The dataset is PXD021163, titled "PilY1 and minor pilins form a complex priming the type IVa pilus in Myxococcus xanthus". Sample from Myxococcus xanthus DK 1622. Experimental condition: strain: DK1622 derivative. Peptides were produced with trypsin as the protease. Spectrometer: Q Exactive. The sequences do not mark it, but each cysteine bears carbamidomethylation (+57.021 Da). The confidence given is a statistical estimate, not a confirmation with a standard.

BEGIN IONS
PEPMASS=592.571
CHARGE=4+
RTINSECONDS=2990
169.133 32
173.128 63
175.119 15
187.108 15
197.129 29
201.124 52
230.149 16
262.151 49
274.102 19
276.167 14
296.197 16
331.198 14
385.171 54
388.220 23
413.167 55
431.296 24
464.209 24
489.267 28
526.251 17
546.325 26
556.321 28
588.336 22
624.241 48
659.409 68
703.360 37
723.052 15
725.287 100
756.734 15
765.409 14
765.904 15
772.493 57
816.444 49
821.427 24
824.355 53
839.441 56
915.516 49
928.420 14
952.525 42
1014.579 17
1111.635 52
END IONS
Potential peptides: {"VTGDLTM[Oxidation]HGVTKPVVLDVTGPSK": 0.99}
Modifications: oxidation on M7 | Monoisotopic mass: 2366.2515 Da | From protein: YceI-like family protein (MXAN_5877, Q1D009) | Position in protein: 119-141 | Taxon: Myxococcus xanthus | Residues whose order the peaks leave open: G3-G9, V10-K12, P21-K23
Peak labels: 173.128 = a2, 1111.635 = y11, 201.124 = b2, 816.444 = y8, 915.516 = y9, 703.360 = y7, 489.267 = y5, 556.321 = y11++, 388.220 = y4, 588.336 = y6, 274.102 = int TGD, 1014.579 = y10, 296.197 = int PVV, 230.149 = a3, 756.734 = y22+++, 723.052 = y21+++, 928.420 = b9, 331.198 = y3